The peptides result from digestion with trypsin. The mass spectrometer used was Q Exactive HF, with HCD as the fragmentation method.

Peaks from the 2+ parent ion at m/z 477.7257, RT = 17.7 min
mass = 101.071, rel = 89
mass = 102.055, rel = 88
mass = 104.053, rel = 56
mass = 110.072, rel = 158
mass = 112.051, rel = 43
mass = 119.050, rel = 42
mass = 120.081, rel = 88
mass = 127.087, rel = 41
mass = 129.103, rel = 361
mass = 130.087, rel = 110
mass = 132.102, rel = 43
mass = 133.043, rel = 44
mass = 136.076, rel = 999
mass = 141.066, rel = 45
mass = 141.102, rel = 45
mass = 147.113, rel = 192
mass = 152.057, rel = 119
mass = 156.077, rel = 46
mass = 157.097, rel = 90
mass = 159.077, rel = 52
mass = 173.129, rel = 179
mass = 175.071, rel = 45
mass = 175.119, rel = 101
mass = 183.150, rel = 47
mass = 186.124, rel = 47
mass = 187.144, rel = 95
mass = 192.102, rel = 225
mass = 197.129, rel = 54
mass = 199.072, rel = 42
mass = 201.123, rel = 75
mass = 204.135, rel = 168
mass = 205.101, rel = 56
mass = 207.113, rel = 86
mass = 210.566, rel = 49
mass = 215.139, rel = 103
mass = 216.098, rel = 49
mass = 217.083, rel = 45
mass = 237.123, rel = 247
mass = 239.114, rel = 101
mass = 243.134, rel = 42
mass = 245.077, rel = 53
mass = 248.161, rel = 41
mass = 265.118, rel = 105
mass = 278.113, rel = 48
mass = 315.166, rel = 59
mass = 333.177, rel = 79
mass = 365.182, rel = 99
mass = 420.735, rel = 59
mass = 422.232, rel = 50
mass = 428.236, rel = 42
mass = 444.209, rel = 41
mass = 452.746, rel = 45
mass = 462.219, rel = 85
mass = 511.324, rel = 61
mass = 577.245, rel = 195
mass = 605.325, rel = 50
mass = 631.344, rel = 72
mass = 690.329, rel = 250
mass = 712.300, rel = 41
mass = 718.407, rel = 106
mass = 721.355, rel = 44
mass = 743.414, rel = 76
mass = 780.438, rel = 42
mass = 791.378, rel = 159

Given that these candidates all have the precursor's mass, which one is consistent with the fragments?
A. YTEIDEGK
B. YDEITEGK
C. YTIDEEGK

Choice C, YTIDEEGK.

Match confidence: 99%
Peak annotations: Imm-Y 136.076, y1-18 129.103, y6 690.329, a2 237.123, y5 577.245, y1 147.113, y2 204.135, y7 791.378, y1-17 130.087, b2 265.118, internal-TI 215.139, internal-TI-28 187.144, Imm-E 102.055, y4 462.219, y3 333.177, y3-18 315.166, internal-TI-18 197.129, internal-DE 245.077, y2-18 186.124, internal-DE-28 217.083, y4-18 444.209